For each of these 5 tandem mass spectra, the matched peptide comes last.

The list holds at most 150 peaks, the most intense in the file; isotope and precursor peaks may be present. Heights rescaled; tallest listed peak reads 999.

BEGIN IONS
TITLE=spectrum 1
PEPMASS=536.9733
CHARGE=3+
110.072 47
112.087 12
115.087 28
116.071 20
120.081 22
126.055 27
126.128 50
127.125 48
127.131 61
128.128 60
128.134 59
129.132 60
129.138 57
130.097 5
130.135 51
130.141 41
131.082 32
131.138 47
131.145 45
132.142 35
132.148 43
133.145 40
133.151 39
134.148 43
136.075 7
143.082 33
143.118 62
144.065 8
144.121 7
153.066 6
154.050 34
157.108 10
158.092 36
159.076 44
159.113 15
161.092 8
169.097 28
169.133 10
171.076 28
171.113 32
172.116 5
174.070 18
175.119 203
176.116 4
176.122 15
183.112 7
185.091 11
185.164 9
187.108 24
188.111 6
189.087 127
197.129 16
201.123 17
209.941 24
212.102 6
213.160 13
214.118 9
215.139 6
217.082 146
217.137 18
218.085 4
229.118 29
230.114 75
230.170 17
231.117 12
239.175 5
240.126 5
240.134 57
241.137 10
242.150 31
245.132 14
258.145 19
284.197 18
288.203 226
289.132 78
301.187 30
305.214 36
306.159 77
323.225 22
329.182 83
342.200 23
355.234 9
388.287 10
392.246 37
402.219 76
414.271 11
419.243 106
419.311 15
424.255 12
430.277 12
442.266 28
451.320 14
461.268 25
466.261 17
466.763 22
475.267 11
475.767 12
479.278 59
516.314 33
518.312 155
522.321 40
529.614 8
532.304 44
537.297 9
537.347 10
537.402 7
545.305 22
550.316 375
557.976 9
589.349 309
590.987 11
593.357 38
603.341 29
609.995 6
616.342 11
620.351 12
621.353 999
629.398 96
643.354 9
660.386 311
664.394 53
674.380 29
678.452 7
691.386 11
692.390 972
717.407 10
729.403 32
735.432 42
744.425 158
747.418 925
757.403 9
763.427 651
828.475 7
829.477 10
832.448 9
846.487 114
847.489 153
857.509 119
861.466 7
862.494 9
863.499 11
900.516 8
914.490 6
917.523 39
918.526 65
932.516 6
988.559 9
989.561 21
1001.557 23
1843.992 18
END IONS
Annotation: 175.119 y1 +R, 306.159 y2 +M, 419.243 y3 +L, 518.312 y4 +V, 589.349 y5 +A, 660.386 y6 +A, 747.418 y7 +S, 846.487 y8 +V, 917.523 y9 +A, 988.559 y10 +A, 392.246 b1 +(+304.21)-S, 479.278 b2 +S, 550.316 b3 +A, 621.353 b4 +A, 692.390 b5 +A, 763.427 b6 +A, 862.494 b7 +V, 157.108 y1-H2O, 158.092 y1-NH3, 289.132 y2-NH3, 402.219 y3-NH3, 643.354 y6-NH3, 729.403 y7-H2O, 828.475 y8-H2O, 461.268 b2-H2O, 532.304 b3-H2O, 603.341 b4-H2O, 674.380 b5-H2O, 522.321 a3, 593.357 a4, 664.394 a5, 735.432 a6, 115.087 int AA-CO, 131.082 int SA-CO, 143.082 int AA, 143.118 int AV-CO, 159.076 int SA, 159.113 int VS-CO, 169.097 int VS-H2O, 171.113 int AV, 185.164 int VL-CO, 187.108 int VS, 212.102 int SAA-H2O, 213.160 int VL, 214.118 int AAA, 217.137 int LM-CO, 230.114 int SAA, 240.134 int AVS-H2O, 242.150 int AAV, 245.132 int LM, 258.145 int AVS, 284.197 int AVL, 329.182 int AAVS, 355.234 int AAVL, 112.087 Imm-R-NH3, 305.214 intact tag, 126.128 reporter ion, 127.125 reporter ion, 127.131 reporter ion, 128.128 reporter ion, 128.134 reporter ion, 129.132 reporter ion, 129.138 reporter ion, 130.135 reporter ion, 130.141 reporter ion, 131.138 reporter ion, 131.145 reporter ion, 132.142 reporter ion, 132.148 reporter ion, 133.145 reporter ion, 133.151 reporter ion, 134.148 reporter ion, 144.121 int AV-CO M+1, 172.116 int AV M+1, 176.122 y1 M+1, 188.111 int VS M+1, 231.117 int SAA M+1, 241.137 int AVS-H2O M+1
Suggested sequence: (+304.21)-SSAAAAVSAAVLMR
Confidence: high
Precursor mass error: -0.6 ppm
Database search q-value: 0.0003
Protein: PDZ and LIM domain protein 5-like (LOC103062788, A0A9F2WB60)

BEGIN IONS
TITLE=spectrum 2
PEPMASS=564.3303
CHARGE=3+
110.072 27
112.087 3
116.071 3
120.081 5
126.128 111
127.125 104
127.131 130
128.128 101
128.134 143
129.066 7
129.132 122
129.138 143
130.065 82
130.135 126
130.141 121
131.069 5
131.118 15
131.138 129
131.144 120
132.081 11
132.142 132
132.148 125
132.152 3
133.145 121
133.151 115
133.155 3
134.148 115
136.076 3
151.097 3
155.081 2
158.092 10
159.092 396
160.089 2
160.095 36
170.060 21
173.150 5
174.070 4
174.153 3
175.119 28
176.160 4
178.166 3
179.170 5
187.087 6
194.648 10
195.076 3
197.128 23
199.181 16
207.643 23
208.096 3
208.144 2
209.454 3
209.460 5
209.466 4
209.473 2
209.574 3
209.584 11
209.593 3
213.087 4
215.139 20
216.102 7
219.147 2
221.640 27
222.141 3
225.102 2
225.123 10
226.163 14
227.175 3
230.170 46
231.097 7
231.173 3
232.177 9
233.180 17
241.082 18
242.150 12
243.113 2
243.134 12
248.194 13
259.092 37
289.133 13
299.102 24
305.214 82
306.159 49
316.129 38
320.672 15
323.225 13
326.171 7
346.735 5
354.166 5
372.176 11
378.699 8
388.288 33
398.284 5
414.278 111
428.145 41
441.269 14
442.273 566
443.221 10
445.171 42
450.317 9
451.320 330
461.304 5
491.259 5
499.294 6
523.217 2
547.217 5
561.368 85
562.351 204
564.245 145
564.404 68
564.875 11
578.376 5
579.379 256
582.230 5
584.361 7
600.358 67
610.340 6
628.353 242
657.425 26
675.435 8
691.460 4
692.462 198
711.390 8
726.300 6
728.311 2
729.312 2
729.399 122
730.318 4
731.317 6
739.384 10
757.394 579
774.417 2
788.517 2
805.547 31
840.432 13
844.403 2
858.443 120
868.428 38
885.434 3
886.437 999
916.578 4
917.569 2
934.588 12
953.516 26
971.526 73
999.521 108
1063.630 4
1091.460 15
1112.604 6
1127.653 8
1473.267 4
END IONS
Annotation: 451.320 y1 +K(+304.21), 226.163 y1^2, 579.379 y2 +Q, 692.462 y3 +L, 346.735 y3^2, 805.547 y4 +I, 934.588 y5 +E, 1063.630 y6 +E, 442.273 b1 +(+304.21)-H, 221.640 b1^2, 628.353 b2 +W, 757.394 b3 +E, 886.437 b4 +E, 999.521 b5 +I, 1112.604 b6 +L, 561.368 y2-H2O, 562.351 y2-NH3, 675.435 y3-NH3, 788.517 y4-NH3, 916.578 y5-H2O, 917.569 y5-NH3, 610.340 b2-H2O, 739.384 b3-H2O, 868.428 b4-H2O, 491.259 b5-H2O^2, 414.278 a1, 600.358 a2, 729.399 a3, 858.443 a4, 971.526 a5, 199.181 int IL-CO, 215.139 int EI-CO, 225.123 int EI-H2O, 227.175 int IL, 231.097 int EE-CO, 241.082 int EE-H2O, 242.150 int LQ, 243.134 int EI, 259.092 int EE, 316.129 int WE, 354.166 int EEI-H2O, 372.176 int EEI, 445.171 int WEE, 110.072 Imm-H, 159.092 Imm-W, 305.214 intact tag, 126.128 reporter ion, 127.125 reporter ion, 127.131 reporter ion, 128.128 reporter ion, 128.134 reporter ion, 129.132 reporter ion, 129.138 reporter ion, 130.135 reporter ion, 130.141 reporter ion, 131.138 reporter ion, 131.144 reporter ion, 132.142 reporter ion, 132.148 reporter ion, 132.152 reporter ion, 133.145 reporter ion, 133.151 reporter ion, 133.155 reporter ion, 134.148 reporter ion, 160.095 Imm-W M+1, 222.141 b1^2 M+1
Suggested sequence: (+304.21)-HWEEILQK(+304.21)
Confidence: high
Precursor mass error: -0.5 ppm
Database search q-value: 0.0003
Protein: Dynamin-like GTPase OPA1, mitochondrial (OPA1, A0A9F5N2A1)

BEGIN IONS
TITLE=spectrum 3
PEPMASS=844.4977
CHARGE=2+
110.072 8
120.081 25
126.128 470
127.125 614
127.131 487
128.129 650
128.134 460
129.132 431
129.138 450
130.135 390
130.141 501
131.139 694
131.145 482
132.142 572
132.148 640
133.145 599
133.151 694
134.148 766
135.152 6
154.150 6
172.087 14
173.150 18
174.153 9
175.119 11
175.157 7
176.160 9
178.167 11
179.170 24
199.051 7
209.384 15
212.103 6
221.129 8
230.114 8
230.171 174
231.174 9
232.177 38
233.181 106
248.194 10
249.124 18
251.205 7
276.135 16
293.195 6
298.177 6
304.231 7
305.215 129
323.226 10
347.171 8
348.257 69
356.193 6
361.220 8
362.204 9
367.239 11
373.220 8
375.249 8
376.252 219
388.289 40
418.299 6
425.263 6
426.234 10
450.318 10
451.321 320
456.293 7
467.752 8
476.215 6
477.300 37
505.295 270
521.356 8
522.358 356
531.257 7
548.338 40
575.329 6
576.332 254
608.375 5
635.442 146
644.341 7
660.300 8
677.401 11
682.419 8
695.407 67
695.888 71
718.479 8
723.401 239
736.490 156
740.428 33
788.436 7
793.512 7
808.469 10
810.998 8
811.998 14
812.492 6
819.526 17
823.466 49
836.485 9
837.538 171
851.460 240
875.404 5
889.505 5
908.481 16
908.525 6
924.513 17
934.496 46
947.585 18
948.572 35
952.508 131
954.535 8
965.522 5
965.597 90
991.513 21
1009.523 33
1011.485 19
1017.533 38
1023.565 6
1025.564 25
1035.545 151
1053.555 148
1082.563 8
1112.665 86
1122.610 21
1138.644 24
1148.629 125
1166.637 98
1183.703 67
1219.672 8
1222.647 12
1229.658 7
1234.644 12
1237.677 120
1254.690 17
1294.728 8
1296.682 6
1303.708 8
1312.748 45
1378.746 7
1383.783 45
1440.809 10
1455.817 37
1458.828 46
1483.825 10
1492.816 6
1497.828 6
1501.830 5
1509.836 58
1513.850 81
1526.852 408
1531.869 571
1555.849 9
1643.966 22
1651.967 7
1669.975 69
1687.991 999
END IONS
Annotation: 451.321 y1 +K(+304.21), 522.358 y2 +A, 635.442 y3 +I, 736.490 y4 +T, 837.538 y5 +T, 965.597 y6 +Q, 1112.665 y7 +F, 1183.703 y8 +A, 1312.748 y9 +E, 376.252 b1 +(+304.21)-A, 505.295 b2 +E, 576.332 b3 +A, 723.401 b4 +F, 851.460 b5 +Q, 952.508 b6 +T, 1053.555 b7 +T, 1166.637 b8 +I, 1237.677 b9 +A, 718.479 y4-H2O, 819.526 y5-H2O, 947.585 y6-H2O, 948.572 y6-NH3, 1294.728 y9-H2O, 934.496 b6-H2O, 1035.545 b7-H2O, 1148.629 b8-H2O, 1219.672 b9-H2O, 348.257 a1, 477.300 a2, 548.338 a3, 695.407 a4, 823.466 a5, 924.513 a6, 1025.564 a7, 1138.644 a8, 1687.991 precursor, 212.103 int QT-H2O, 230.114 int QT, 276.135 int FQ, 347.171 int AFQ, 476.215 int EAFQ, 120.081 Imm-F, 305.215 intact tag, 126.128 reporter ion, 127.125 reporter ion, 127.131 reporter ion, 128.129 reporter ion, 128.134 reporter ion, 129.132 reporter ion, 129.138 reporter ion, 130.135 reporter ion, 130.141 reporter ion, 131.139 reporter ion, 131.145 reporter ion, 132.142 reporter ion, 132.148 reporter ion, 133.145 reporter ion, 133.151 reporter ion, 134.148 reporter ion, 135.152 reporter ion
Suggested sequence: (+304.21)-AEAFQTTIAK(+304.21)
Confidence: high
Precursor mass error: +0.4 ppm
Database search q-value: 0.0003
Protein: Proteasome activator complex subunit 2 (PSME2, A0A9F5MVC3)

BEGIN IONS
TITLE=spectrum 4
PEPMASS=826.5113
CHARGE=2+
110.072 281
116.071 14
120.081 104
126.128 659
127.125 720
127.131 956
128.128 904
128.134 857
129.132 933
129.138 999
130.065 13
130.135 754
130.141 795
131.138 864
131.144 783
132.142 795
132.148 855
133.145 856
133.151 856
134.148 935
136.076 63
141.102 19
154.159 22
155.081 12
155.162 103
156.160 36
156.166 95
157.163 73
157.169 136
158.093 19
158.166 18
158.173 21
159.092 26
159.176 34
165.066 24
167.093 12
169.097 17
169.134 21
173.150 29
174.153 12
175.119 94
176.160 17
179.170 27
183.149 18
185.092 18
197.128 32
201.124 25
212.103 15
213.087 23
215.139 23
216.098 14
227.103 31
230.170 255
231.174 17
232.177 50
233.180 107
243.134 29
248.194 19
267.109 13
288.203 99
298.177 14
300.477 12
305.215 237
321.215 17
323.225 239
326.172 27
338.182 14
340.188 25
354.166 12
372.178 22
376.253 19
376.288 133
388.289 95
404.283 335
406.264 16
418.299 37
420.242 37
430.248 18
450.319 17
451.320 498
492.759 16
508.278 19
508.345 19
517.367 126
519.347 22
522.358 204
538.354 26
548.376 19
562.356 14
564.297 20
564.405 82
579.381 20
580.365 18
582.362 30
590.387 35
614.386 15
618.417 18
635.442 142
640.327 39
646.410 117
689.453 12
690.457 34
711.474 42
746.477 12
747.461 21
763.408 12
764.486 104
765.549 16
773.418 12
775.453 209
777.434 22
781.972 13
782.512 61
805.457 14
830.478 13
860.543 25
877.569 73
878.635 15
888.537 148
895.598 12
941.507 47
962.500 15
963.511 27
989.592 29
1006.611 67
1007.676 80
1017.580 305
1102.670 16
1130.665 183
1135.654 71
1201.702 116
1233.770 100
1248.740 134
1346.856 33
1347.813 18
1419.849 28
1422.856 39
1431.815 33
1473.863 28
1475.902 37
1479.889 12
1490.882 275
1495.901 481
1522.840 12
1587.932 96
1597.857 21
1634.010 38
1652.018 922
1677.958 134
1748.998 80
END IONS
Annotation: 451.320 y1 +K(+304.21), 522.358 y2 +A, 635.442 y3 +L, 764.486 y4 +E, 877.569 y5 +L, 1006.611 y6 +E, 1135.654 y7 +E, 1248.740 y8 +L, 404.283 b1 +(+304.21)-V, 517.367 b2 +L, 646.410 b3 +E, 775.453 b4 +E, 888.537 b5 +L, 1017.580 b6 +E, 1130.665 b7 +L, 1201.702 b8 +A, 746.477 y4-H2O, 747.461 y4-NH3, 860.543 y5-NH3, 989.592 y6-NH3, 376.288 a1, 618.417 a3, 1102.670 a7, 1652.018 precursor, 354.166 int LEE-H2O, 372.178 int LEE, 305.215 intact tag, 126.128 reporter ion, 127.125 reporter ion, 127.131 reporter ion, 128.128 reporter ion, 128.134 reporter ion, 129.132 reporter ion, 129.138 reporter ion, 130.135 reporter ion, 130.141 reporter ion, 131.138 reporter ion, 131.144 reporter ion, 132.142 reporter ion, 132.148 reporter ion, 133.145 reporter ion, 133.151 reporter ion, 134.148 reporter ion
Suggested sequence: (+304.21)-VLEELELAK(+304.21)
Confidence: high
Precursor mass error: +1.7 ppm
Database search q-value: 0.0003
Protein: GRIP and coiled-coil domain-containing protein 2 isoform X1 (GCC2, A0A9F2Q4A0)

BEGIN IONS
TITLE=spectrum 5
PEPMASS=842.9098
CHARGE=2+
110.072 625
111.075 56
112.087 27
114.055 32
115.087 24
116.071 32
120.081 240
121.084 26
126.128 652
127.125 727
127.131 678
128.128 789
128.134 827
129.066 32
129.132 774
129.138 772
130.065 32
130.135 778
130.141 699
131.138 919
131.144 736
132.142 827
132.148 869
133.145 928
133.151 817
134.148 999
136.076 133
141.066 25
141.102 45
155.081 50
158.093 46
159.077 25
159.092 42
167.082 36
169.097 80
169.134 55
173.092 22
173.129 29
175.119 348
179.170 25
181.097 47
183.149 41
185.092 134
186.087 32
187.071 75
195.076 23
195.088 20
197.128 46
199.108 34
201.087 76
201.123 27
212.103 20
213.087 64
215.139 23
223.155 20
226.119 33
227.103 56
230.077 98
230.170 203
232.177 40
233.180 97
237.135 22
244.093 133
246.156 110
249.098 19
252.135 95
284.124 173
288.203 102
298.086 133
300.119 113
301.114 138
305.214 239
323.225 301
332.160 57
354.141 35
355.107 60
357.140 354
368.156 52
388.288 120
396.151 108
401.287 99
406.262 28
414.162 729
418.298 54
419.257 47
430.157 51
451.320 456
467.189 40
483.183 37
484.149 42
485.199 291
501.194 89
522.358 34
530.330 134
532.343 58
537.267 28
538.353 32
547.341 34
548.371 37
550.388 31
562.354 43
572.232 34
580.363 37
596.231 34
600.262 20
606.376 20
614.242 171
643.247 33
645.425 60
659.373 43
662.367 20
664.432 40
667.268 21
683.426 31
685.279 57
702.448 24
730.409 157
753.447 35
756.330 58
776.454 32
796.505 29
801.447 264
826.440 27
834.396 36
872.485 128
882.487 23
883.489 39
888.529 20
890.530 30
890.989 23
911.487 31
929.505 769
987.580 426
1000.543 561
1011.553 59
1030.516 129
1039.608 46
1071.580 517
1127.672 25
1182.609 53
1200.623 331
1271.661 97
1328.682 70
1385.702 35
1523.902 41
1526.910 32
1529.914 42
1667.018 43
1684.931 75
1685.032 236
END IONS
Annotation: 175.119 y1 +R, 288.203 y2 +L, 401.287 y3 +L, 530.330 y4 +E, 659.373 y5 +E, 730.409 y6 +A, 801.447 y7 +A, 872.485 y8 +A, 929.505 y9 +G, 1000.543 y10 +A, 1071.580 y11 +A, 1200.623 y12 +E, 1271.661 y13 +A, 1328.682 y14 +G, 1385.702 y15 +G, 114.055 b1 +(+42.01)-A, 185.092 b2 +A, 300.119 b3 +D, 357.140 b4 +G, 414.162 b5 +G, 485.199 b6 +A, 614.242 b7 +E, 685.279 b8 +A, 158.093 y1-NH3, 911.487 y9-H2O, 1182.609 y12-H2O, 167.082 b2-H2O, 396.151 b5-H2O, 467.189 b6-H2O, 596.231 b7-H2O, 667.268 b8-H2O, 834.396 precursor-NH3^2, 129.066 int GA, 159.077 int AD-CO, 173.092 int AE-CO, 186.087 int GGA, 187.071 int AD, 201.087 int AE, 230.077 int DGG, 244.093 int ADG, 301.114 int ADGG, 112.087 Imm-R-NH3, 126.128 reporter ion, 127.125 reporter ion, 127.131 reporter ion, 128.128 reporter ion, 128.134 reporter ion, 129.132 reporter ion, 129.138 reporter ion, 130.135 reporter ion, 130.141 reporter ion, 131.138 reporter ion, 131.144 reporter ion, 132.142 reporter ion, 132.148 reporter ion, 133.145 reporter ion, 133.151 reporter ion, 134.148 reporter ion
Suggested sequence: (+42.01)-AADGGAEAAGAAAEELLR
Confidence: high
Precursor mass error: -0.8 ppm
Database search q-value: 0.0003
Protein: Spliceosome associated factor 3, U4/U6 recycling protein (SART3, A0A9F2R256)

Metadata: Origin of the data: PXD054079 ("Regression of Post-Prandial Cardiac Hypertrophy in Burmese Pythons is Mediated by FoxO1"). Species of origin: Python bivittatus. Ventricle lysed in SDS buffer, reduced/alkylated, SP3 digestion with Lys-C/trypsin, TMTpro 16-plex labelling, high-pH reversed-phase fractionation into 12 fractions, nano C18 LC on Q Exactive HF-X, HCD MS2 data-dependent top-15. The proteins underwent trypsin digestion. The data come from Q Exactive HF-X. Fragment peaks have been charge-reduced to 1+ wherever their charge could be determined.